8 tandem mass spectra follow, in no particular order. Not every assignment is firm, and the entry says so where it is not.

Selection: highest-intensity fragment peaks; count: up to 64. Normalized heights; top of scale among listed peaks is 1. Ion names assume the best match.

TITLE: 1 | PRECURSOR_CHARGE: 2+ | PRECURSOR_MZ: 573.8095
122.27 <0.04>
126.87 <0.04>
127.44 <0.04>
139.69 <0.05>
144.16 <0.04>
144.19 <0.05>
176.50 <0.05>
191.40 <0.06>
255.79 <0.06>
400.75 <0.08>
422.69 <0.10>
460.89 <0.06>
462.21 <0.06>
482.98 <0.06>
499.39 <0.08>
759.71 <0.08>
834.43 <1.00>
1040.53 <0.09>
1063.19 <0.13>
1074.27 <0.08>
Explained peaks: none made
Leading candidate: none found

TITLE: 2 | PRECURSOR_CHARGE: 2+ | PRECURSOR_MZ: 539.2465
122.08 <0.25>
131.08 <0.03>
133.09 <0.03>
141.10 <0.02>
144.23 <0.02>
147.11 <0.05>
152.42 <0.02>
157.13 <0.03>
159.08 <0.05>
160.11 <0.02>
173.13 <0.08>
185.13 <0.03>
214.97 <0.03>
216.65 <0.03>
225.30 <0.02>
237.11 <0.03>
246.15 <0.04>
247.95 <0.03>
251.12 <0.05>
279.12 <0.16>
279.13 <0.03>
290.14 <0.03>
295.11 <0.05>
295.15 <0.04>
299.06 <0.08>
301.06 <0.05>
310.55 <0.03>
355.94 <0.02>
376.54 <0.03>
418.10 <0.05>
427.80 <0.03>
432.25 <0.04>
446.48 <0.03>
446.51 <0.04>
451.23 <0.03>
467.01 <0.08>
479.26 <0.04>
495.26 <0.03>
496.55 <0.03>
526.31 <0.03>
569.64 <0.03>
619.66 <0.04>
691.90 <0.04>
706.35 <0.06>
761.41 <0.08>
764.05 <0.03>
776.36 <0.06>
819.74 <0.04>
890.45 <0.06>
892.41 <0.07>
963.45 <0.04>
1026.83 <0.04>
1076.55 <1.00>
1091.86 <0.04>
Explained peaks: none made
Leading candidate: unassigned

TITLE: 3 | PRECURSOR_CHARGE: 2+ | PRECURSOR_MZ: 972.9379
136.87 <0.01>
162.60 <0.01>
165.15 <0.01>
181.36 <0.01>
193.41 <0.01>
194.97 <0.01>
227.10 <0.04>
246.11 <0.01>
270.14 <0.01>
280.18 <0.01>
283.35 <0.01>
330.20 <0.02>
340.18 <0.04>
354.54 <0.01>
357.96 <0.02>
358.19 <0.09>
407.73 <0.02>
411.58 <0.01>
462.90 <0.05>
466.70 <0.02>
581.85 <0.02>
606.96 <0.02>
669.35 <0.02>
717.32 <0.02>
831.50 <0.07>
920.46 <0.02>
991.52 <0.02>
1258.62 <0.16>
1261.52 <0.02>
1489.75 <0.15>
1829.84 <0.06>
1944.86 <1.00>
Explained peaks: none made
Leading candidate: not identified

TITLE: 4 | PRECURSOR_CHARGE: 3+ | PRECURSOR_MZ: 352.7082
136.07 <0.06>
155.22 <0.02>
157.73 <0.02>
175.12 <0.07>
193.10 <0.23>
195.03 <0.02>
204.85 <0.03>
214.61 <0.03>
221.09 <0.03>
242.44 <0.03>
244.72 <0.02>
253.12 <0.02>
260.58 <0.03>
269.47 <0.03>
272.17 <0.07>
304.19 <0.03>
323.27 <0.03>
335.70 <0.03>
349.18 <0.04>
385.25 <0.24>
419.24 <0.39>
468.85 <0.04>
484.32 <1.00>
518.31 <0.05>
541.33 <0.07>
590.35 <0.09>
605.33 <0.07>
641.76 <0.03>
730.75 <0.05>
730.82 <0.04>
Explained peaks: none made
Leading candidate: no confident match

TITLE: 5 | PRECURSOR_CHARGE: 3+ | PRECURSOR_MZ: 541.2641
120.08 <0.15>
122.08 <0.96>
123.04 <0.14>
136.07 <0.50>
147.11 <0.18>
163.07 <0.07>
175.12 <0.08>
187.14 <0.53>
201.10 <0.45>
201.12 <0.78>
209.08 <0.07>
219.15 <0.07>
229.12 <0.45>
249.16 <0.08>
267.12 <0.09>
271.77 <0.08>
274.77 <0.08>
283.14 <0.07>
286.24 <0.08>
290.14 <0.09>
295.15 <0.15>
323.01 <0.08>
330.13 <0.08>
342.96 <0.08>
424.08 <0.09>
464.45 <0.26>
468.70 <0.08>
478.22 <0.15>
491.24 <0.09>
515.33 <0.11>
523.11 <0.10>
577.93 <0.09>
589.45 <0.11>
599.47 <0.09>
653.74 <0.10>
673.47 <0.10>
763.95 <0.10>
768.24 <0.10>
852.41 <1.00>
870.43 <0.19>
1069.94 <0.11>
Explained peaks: none made
Leading candidate: no confident match

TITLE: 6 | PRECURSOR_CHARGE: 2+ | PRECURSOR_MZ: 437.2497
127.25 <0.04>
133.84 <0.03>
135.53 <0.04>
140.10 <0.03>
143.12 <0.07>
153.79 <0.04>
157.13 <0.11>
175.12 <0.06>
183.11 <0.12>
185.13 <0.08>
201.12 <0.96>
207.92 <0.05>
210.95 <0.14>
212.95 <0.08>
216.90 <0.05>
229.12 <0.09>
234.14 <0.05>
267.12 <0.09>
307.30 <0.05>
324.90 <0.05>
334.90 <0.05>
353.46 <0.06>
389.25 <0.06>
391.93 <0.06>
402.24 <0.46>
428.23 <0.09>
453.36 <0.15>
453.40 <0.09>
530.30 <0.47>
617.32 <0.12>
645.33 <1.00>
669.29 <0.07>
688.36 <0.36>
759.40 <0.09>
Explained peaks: none made
Leading candidate: no reliable match

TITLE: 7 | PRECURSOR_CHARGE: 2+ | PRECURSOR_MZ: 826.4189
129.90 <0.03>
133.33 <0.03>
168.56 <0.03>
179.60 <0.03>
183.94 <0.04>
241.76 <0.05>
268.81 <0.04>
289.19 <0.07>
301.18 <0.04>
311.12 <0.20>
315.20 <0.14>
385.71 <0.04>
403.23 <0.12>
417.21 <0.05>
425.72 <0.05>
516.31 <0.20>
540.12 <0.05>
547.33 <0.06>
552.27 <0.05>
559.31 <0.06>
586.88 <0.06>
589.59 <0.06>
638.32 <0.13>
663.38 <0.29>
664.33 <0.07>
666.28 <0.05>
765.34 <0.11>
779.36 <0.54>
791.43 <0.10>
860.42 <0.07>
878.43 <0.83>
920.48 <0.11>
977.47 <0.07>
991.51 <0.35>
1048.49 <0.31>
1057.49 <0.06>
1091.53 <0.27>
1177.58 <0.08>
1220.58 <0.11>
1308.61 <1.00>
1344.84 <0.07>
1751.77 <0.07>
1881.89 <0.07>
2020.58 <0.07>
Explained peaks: none made
Leading candidate: no confident match

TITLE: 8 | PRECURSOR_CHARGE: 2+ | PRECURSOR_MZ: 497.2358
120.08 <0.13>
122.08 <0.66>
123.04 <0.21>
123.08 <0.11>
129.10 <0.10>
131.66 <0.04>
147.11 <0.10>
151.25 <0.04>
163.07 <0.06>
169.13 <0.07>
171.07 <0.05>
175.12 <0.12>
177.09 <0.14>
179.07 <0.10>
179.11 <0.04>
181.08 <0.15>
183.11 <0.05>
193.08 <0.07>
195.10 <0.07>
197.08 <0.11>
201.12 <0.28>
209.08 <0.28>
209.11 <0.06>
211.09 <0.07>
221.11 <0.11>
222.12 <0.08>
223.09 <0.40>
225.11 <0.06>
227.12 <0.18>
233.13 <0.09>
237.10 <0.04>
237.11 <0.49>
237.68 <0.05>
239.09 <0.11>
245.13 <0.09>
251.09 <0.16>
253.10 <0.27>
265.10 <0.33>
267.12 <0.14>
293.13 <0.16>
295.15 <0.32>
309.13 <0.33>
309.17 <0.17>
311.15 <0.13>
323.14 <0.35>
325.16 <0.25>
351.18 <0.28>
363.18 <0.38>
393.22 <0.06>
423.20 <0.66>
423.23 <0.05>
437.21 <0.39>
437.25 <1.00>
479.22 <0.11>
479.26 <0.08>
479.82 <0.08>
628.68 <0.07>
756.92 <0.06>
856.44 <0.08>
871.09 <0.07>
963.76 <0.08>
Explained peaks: none made
Leading candidate: unassigned

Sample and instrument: The biological material was derived from Arabidopsis thaliana. Co-immunoprecipitation with anti-YFP beads coupled to shotgun proteomics was used to identify proteins bound to the plastid protein MKIP1 in Arabidopsis lines expressing MKIP1-YFP, with untransformed wild-type (Col-0) plants as controls. Three independent experiments with multiple replicate plants were analysed separately. Protein cleavage by trypsin. Mass spectrometer: Q Exactive. Note that fragments of known charge are reported as if singly charged.